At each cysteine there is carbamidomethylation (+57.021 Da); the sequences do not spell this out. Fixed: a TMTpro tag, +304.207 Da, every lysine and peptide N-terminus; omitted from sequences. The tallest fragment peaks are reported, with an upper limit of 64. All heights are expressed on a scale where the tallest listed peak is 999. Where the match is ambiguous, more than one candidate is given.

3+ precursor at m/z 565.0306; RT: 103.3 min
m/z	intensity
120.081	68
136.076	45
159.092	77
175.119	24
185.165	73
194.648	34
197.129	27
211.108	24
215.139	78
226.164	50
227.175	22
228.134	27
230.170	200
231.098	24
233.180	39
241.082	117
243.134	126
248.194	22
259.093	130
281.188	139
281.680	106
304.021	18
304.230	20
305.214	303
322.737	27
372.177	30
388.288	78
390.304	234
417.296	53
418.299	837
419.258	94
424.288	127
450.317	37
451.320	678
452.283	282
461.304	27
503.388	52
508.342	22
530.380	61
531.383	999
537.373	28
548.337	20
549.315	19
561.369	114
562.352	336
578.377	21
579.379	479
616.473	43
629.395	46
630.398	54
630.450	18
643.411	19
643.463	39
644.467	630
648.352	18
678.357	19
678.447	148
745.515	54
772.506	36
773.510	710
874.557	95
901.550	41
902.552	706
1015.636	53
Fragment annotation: 215.139 [internal LE-28], 226.164 [y1(2+)], 227.175 [internal IL], 228.134 [internal VQ], 231.098 [internal EE-28], 241.082 [internal EE-18], 243.134 [internal LE], 259.093 [internal EE], 281.680 [y2-17(2+)], 305.214 [cleaved tag], 372.177 [internal LEE], 390.304 [a1], 418.299 [b1], 451.320 [y1], 503.388 [a2], 531.383 [b2], 561.369 [y2-18], 562.352 [y2-17], 579.379 [y2], 616.473 [a3], 629.395 [y8-18(2+)], 644.467 [b3], 678.447 [y3], 745.515 [a4], 773.510 [b4], 874.557 [a5], 902.552 [b5], 1015.636 [b6]
Best match: IILEELVQK
Probability: 0.99
Could also be: none
Elemental formula: C66[13C]14H139N13[15N]4O21; Calculated monoisotopic mass: 1692.0683 Da; Precursor mass error: +1.0 ppm; Matched intensity: 79%; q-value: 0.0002; Order not fixed by the main ion series: none

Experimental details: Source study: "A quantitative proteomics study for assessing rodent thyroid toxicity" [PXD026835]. Species: Rattus norvegicus. Recorded for this sample: strain: Wistar (RjHan:WI), male; material: liver; fraction: 1. Digestion protease: trypsin. Fragmentation: HCD; instrument: Q Exactive HF.